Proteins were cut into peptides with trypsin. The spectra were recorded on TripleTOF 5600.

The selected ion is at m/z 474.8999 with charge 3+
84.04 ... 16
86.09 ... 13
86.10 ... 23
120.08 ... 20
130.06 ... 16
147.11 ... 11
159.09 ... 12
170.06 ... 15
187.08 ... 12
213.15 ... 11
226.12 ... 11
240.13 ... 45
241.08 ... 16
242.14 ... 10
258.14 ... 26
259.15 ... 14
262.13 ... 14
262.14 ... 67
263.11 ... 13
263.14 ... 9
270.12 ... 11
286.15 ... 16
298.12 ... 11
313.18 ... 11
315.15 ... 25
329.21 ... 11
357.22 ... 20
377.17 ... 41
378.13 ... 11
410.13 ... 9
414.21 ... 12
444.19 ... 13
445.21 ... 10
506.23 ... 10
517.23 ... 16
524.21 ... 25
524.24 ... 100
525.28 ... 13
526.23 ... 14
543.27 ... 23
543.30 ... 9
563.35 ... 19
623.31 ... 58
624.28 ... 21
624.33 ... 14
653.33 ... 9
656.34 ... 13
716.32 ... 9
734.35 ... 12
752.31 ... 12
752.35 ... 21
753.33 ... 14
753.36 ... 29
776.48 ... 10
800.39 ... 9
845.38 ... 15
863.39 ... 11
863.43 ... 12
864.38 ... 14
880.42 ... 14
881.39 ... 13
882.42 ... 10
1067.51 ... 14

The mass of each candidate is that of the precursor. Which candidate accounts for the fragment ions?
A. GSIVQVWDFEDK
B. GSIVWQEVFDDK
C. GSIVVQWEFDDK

B: GSIVWQEVFDDK. Looking at matched b and y ions, we get 4 for A, 11 for B and 6 for C.

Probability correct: 99%
Assignments:
86.10 Imm-L/I
120.08 Imm-F
147.11 y1
159.09 Imm-W
240.13 b3-18
258.14 b3
262.14 y2
315.15 internal WQ
357.22 b4
377.17 y3
414.21 internal VWQ
506.23 y4-18
524.24 y4
525.28 b5-18
543.30 b5
623.31 y5
653.33 b6-18
734.35 y6-18
752.35 y6
800.39 b7
863.39 y7-17
880.42 y7